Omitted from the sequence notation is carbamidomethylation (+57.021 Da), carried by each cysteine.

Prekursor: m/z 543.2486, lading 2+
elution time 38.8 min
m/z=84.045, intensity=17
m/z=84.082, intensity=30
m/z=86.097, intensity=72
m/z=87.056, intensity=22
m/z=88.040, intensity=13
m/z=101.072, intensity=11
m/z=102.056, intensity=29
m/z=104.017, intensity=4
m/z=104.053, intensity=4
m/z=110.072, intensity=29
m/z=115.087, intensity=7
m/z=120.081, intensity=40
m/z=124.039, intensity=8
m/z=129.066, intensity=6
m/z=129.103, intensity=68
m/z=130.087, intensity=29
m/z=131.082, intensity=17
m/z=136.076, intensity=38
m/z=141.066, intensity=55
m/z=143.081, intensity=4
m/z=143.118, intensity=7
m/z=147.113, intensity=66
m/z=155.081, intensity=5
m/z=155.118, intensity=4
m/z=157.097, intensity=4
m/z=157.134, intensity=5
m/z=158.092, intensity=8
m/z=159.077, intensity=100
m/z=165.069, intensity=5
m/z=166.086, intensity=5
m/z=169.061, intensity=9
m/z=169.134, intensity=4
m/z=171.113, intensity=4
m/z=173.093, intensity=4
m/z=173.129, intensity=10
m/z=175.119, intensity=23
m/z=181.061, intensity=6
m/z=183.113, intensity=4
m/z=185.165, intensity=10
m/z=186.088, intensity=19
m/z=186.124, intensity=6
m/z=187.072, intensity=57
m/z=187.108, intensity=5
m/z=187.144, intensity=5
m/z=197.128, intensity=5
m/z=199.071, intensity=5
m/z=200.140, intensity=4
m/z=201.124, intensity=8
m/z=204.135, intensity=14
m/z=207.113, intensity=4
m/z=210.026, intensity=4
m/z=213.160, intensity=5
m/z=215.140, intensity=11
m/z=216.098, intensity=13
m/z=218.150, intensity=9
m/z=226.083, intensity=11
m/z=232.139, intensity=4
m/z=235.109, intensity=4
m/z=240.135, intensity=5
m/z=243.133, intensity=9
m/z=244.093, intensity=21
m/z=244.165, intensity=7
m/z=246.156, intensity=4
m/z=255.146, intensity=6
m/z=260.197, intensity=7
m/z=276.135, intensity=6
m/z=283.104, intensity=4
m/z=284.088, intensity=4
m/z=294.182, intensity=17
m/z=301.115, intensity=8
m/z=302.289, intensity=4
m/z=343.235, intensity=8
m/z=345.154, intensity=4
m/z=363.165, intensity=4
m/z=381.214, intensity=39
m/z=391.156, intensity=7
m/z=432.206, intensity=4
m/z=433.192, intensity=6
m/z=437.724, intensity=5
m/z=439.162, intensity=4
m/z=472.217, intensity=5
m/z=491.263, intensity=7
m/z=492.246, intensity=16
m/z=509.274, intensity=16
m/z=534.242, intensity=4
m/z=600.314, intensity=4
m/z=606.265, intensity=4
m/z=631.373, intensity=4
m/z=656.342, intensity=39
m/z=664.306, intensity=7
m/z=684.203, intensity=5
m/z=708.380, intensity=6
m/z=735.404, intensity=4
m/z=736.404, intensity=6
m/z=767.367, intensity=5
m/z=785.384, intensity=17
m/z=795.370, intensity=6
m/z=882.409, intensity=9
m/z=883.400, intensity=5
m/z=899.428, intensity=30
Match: GENQ[+0.9840]FQSFK
Assignment confidence: 0.99
Chemical formula: C48H68N12O17
Calculated monoisotopic mass: 1084.4825 Da
Explained intensity: 51%
Bonds covered: 7 of 8
Taxon: Ectocarpus siliculosus
Observed mass: 1084.483 Da
Stretches of unproven order: G1-E2
Fragment ions: {"84.045": "E-18 immonium", "84.082": "K-17 immonium", "87.056": "N immonium", "101.072": "Q immonium", "102.056": "E immonium", "120.081": "F immonium", "129.103": "y1-18", "130.087": "y1-17", "147.113": "y1", "159.077": "a2", "169.061": "b2-18", "187.072": "b2", "283.104": "b3-18", "284.088": "b3-17", "294.182": "y2", "301.115": "b3", "345.154": "internal FQS-18", "363.165": "internal FQS", "381.214": "y3", "491.263": "y4-18", "492.246": "y4-17", "509.274": "y4", "534.242": "parent-18(2+)", "656.342": "y5", "767.367": "y6-18", "785.384": "y6", "882.409": "y7-17", "899.428": "y7"}

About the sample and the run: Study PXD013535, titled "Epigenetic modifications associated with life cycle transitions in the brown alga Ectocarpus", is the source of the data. Sample species: Ectocarpus siliculosus. Conditions of this sample: strain: Ec32; material: histones from isolated nuclei; extract: acid-extracted histones, SDS-PAGE gel band, protease digest. Digestion of the proteins employed trypsin. Spectra from Q Exactive HF-X, fragmentation method HCD.